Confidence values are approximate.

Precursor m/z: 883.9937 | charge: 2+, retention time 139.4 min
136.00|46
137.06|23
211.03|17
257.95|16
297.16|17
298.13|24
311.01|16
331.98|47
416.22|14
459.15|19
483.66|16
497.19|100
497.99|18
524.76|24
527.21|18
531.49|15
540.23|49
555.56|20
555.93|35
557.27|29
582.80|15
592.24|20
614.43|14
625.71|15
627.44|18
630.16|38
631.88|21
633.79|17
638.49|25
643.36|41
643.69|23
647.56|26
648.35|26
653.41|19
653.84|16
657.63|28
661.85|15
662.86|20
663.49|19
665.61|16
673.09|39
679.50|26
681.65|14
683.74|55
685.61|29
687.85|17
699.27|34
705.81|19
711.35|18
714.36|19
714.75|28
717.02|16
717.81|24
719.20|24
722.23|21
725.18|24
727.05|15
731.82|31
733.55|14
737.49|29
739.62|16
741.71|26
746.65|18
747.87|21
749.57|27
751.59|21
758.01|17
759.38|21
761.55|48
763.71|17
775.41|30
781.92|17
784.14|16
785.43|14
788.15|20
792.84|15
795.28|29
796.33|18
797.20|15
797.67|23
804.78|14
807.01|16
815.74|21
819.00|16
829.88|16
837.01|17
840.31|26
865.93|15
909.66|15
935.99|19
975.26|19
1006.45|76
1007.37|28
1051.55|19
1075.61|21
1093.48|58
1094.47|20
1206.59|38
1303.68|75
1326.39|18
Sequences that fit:
* TFTNPLSPLSLVPGAPR	0.90
Modified residues: none
Chemical formula: C81H131N21O23
Species: Cupriavidus necator
Precursor neutral mass: 1765.973 Da
Stretches of unproven order: T1-N4, P8-L9, S10-V12, P13-R17
Labelled peaks: b3-18 (331.98) | y5 (497.19) | y5 isotope (497.99) | y8 (796.33) | b8-18 (840.31) | y10 (1006.45) | y10 isotope (1007.37) | y11 (1093.48) | y11 isotope (1094.47) | y12 (1206.59) | y13 (1303.68)

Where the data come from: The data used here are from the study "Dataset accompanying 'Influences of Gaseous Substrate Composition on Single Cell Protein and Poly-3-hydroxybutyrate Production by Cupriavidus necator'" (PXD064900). The specimen is from Cupriavidus necator H16. Cupriavidus necator was grown in bioreactors on different H2:CO2 gas ratios (1:1, 3:1, 8:1) to study single cell protein and PHB production. Cell pellets were sampled on days 0, 1 and 7 for label-free proteomics to compare protein expression across gas ratios and time. Sample details: strain: H16 (ATCC 17699); material: cell pellet; medium: defined minimal medium DSM 55 modified. Peptides were produced with trypsin as the protease. What were the spectra measured on? Orbitrap Fusion Lumos. Fragment m/z values are accurate only to about 0.5.